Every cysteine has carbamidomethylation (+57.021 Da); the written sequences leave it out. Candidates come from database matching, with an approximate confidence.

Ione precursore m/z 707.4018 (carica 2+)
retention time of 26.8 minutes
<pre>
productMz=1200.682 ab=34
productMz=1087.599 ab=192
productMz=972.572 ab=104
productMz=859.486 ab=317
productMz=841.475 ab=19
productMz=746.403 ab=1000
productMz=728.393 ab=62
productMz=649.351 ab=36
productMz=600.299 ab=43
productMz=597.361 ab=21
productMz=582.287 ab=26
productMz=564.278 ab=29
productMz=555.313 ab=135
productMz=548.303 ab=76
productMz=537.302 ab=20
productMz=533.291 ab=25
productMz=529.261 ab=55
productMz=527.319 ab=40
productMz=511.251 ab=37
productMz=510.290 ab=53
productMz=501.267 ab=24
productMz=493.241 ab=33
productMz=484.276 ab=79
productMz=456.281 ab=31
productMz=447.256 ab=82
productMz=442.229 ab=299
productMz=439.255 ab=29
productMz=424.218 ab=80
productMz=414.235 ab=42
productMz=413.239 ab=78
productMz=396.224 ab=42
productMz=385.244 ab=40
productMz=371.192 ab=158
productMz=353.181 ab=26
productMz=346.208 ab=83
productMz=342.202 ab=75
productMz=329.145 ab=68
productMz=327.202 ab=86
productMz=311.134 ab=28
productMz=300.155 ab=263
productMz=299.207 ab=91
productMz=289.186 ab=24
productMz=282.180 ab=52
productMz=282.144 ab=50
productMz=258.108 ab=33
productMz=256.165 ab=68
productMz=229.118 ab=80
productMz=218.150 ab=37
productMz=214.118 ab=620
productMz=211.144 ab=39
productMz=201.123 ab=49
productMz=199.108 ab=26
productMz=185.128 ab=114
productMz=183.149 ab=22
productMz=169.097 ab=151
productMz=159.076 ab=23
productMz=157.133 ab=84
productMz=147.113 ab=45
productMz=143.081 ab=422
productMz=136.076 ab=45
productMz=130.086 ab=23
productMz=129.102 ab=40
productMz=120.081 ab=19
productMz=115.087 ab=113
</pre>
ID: AAALN[Deamidated]IIPTTTGAAK
Match confidence: 0.99
Molecular formula: C62H108N16O21
Monoisotopic mass: 1412.7875 Da
Precursor mass error: +1.1 ppm
Intensity explained: 85%
Cleavages seen: 13 of 14
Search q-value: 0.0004
Species: Tepidanaerobacter acetatoxydans
Measured neutral mass: 1412.789 Da
Residues the ladder does not order: none
Fragment ions:
m/z 147.11: y1
m/z 218.15: y2
m/z 289.19: y3
m/z 346.21: y4
m/z 447.26: y5
m/z 548.30: y6
m/z 649.35: y7
m/z 746.40: y8
m/z 859.49: y9
m/z 972.57: y10
m/z 1087.60: y11
m/z 1200.68: y12
m/z 143.08: b2
m/z 214.12: b3
m/z 327.20: b4
m/z 442.23: b5
m/z 555.31: b6
m/z 129.10: y1-H2O
m/z 130.09: y1-NH3
m/z 201.12: y2-NH3
m/z 728.39: y8-H2O
m/z 841.48: y9-H2O
m/z 424.22: b5-H2O
m/z 537.30: b6-H2O
m/z 115.09: a2
m/z 299.21: a4
m/z 414.24: a5
m/z 527.32: a6
m/z 157.13: int. AL-CO
m/z 159.08: int. TG
m/z 183.15: int. IP-CO
m/z 185.13: int. AL
m/z 199.11: int. PT
m/z 211.14: int. IP
m/z 229.12: int. LN[Deamidated]
m/z 256.17: int. AAL
m/z 300.16: int. ALN[Deamidated]
m/z 342.20: int. LN[Deamidated]I
m/z 371.19: int. AALN[Deamidated]
m/z 413.24: int. ALN[Deamidated]I
m/z 439.26: int. N[Deamidated]IIP
m/z 529.26: int. PTTTGA

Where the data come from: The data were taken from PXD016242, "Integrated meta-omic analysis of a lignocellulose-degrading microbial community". Sample details: organism: SEM1b microbial consortium (Ruminiclostridium thermocellum, Coprothermobacter proteolyticus, Methanothermobacter thermautotrophicus and others); material: cells from culture; medium: spruce cellulose medium; time: 13 h. Digest: trypsin. MS2 spectra: HCD, acquired on Q Exactive.